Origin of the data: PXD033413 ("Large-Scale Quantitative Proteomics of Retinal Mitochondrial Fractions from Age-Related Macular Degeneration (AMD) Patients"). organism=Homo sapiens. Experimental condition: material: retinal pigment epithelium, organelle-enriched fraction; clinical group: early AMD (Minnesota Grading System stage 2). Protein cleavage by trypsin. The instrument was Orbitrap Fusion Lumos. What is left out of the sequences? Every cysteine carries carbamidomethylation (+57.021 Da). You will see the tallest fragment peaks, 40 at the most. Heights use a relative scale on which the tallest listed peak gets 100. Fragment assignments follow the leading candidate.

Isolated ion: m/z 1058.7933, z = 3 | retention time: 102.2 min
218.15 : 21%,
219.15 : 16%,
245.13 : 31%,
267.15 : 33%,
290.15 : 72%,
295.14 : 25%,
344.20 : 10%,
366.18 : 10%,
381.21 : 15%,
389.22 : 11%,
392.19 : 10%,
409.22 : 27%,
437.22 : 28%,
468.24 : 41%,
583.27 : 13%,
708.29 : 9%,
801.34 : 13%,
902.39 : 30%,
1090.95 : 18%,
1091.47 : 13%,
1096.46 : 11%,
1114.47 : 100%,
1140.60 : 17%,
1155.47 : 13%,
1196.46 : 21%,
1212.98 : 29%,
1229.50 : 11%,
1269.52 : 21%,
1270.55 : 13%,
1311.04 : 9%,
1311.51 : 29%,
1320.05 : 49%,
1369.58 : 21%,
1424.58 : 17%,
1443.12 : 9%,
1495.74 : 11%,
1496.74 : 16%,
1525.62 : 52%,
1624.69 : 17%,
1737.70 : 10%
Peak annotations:
218.15: y2 +AK
381.21: y3 +Y
468.24: y4 +S
583.27: y5 +D
801.34: y7 +SM
902.39: y8 +T
1114.47: y10 +PD
1229.50: y11 +D
1090.95: y19++
1155.47: y20++ +E
1212.98: y21++ +D
1269.52: y22++ +L
1320.05: y23++ +T
1369.58: y24++ +V
1443.12: y25++ +F
290.15: b3 +AAF
437.22: b4 +F
1096.46: y10-H2O
1311.04: y23-H2O++
409.22: a4
267.15: int FF-CO
295.14: int FF
366.18: int AFF
ID: AAFFVTLDETEEGYRSEDPDTSMDSYAK
Posterior probability: 0.99
Modifications: none; Formula: C137H200N32O53S; Calculated mass: 3173.3659 Da; Share of listed intensity explained: 67%; Bonds covered: 15 of 27; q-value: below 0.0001; Source protein: Carnitine O-palmitoyltransferase 1, liver isoform (CPT1A, P50416); Species: Homo sapiens